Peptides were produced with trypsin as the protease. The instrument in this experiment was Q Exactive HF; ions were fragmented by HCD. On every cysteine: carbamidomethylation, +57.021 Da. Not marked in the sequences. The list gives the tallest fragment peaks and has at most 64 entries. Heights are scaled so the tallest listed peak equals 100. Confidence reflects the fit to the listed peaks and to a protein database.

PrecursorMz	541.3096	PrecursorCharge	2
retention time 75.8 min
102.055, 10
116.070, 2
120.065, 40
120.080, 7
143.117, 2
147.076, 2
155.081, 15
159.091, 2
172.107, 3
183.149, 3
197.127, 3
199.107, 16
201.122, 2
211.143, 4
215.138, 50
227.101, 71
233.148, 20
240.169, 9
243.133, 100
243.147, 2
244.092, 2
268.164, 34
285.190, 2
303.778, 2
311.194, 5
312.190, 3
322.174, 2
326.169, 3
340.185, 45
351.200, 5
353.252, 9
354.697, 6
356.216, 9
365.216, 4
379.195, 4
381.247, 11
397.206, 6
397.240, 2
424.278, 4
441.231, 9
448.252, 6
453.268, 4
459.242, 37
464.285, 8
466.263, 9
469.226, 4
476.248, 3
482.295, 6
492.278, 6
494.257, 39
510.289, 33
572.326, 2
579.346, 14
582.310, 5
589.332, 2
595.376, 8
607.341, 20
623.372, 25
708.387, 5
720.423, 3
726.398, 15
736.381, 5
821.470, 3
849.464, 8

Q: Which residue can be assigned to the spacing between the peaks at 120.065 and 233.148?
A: The observed gap, 113.083, agrees with the residue mass of leucine or isoleucine (L/I), 113.084.

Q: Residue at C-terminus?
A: Threonine [T].

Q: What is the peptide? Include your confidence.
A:
  LEIPGLPELT: high, 99%

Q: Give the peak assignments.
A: y(1) at 120.065; y(2) at 233.148; y(4) at 459.242; y(5) at 572.326; y(7) at 726.398; b(2) at 243.133; b(3) at 356.216; b(4) at 453.268; b(5) at 510.289; b(6) at 623.372; b(7) at 720.423; b(8) at 849.464; y(1)-18 at 102.055; y(4)-18 at 441.231; y(7)-18 at 708.387; y(8)-18 at 821.470; b(5)-18 at 492.278; a(2) at 215.138; a(5) at 482.295; a(6) at 595.376; PG internal at 155.081; IP-28 internal at 183.149; PE-28 internal at 199.107; IP internal at 211.143; PE internal at 227.101; IPG internal at 268.164; EIP-18 internal at 322.174; EIP internal at 340.185; PGLP internal at 365.216; IPGL internal at 381.247; EIPG internal at 397.206; PGLPE internal at 494.257; PGLPEL internal at 607.341